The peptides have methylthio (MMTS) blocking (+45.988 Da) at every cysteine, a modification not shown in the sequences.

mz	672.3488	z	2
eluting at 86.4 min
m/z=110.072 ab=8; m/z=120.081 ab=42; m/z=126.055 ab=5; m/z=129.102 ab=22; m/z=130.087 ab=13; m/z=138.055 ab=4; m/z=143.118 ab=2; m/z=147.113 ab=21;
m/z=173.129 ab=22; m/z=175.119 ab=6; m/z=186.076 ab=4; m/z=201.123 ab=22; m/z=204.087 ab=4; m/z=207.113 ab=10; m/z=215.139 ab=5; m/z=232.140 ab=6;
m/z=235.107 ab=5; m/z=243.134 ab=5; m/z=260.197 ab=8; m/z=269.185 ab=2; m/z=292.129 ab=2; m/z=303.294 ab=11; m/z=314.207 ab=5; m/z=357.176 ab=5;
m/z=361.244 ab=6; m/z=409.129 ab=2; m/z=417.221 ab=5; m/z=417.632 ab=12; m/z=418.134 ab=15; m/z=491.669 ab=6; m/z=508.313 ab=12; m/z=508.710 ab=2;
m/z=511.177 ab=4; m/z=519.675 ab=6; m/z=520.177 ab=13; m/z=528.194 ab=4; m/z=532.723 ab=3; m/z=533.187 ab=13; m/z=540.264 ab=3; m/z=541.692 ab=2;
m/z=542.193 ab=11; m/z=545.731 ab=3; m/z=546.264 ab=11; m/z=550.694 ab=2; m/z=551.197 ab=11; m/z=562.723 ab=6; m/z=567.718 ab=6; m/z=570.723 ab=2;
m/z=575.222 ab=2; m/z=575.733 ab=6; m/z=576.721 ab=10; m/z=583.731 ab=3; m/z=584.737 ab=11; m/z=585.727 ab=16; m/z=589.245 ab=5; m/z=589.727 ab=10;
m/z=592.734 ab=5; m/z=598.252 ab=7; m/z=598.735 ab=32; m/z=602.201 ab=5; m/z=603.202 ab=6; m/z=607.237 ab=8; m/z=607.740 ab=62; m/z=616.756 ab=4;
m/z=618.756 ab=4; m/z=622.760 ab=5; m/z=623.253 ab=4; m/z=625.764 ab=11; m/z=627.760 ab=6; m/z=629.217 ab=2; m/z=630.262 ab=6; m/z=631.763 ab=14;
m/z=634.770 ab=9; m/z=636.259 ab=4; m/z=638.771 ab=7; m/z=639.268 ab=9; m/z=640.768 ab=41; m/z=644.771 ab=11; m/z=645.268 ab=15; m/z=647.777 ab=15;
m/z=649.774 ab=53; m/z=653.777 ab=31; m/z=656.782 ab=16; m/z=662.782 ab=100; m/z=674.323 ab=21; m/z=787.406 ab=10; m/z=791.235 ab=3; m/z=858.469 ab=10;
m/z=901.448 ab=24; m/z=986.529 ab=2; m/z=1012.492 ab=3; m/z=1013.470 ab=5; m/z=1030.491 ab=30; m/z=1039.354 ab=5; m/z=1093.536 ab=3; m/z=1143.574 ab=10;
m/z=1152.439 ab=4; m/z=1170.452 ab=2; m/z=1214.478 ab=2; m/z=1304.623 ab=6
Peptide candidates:
- SLIENLQENQR, 0.99
Chemical formula: C55H94N18O21
Theoretical neutral mass: 1342.6841 Da
Precursor error: -0.8 ppm
Matched intensity: 16%
Bonds covered: 8 of 10
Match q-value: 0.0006
Protein's organism: Mus musculus
Marked peaks:
a(2)+: 173.129
y(1)+: 175.119
b(2)+: 201.123
b(3)+: 314.207
y(3)+: 417.221
b(5)-NH3+: 540.264
y(4)+: 546.264
y(5)+: 674.323
y(6)+: 787.406
y(7)+: 901.448
y(8)-NH3+: 1013.470
y(8)+: 1030.491
y(9)+: 1143.574

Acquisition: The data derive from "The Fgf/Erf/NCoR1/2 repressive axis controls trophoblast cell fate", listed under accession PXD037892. Species of origin: Mus musculus. Recorded for this sample: strain: TSGFP trophoblast stem cell line; material: trophoblast stem cells; genotype: Tbl1x-3xFlag overexpression; treatment: PD0325901; dose: 3 µM; extract: anti-FLAG co-immunoprecipitation of nuclear extract, on-bead digest; method: Q Exactive HF. The enzyme used for digestion was trypsin. Fragmentation was done with HCD.